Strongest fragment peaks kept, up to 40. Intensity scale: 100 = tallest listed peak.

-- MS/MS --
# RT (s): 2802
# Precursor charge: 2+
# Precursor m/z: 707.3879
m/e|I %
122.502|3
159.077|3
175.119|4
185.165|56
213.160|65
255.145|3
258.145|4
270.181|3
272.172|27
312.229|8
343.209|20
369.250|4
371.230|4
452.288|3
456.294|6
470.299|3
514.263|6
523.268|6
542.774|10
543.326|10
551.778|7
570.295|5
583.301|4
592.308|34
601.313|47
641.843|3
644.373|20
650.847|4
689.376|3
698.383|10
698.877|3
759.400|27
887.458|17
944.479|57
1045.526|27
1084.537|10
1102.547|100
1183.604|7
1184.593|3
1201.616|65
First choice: LVVGTGQDTSLAPR (prob. 99%)
Monoisotopic mass: 1412.7623 Da; Precursor error: -0.8 ppm; Intensity explained: 97%; Precursor neutral mass: 1412.761 Da; Cleavage: one end was not made by the enzyme; Stretches of unproven order: none
Fragment annotation: y11 (1102.547), y12 (1201.616), b2 (213.160), y9 (944.479), a2 (185.165), y12^2+ (601.313), y12-18^2+ (592.308), y2 (272.172), y7 (759.400), y10 (1045.526), y3 (343.209), y6 (644.373), y8 (887.458), parent-18^2+ (698.383), y5 (543.326), y11-18^2+ (542.774), y11-18 (1084.537), b3 (312.229), y11^2+ (551.778), y12-18 (1183.604), y4 (456.294), y10^2+ (523.268), y10-18^2+ (514.263), y13^2+ (650.847), int. VGT (258.145), b4 (369.250), y1 (175.119), parent-17^2+ (698.877), y2-17 (255.145), y12-17 (1184.593), y13-18^2+ (641.843), b5-18 (452.288), b5 (470.299), int. GT (159.077)

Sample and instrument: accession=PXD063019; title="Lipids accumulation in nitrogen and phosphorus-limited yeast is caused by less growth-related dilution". Species listed for the study: Yarrowia lipolytica and Rhodotorula toruloides. Sample conditions: strain: IFO0880; material: cells; method: label-free data-dependent acquisition, Orbitrap Fusion Lumos. Cleavage enzyme: trypsin. Fragmented using HCD.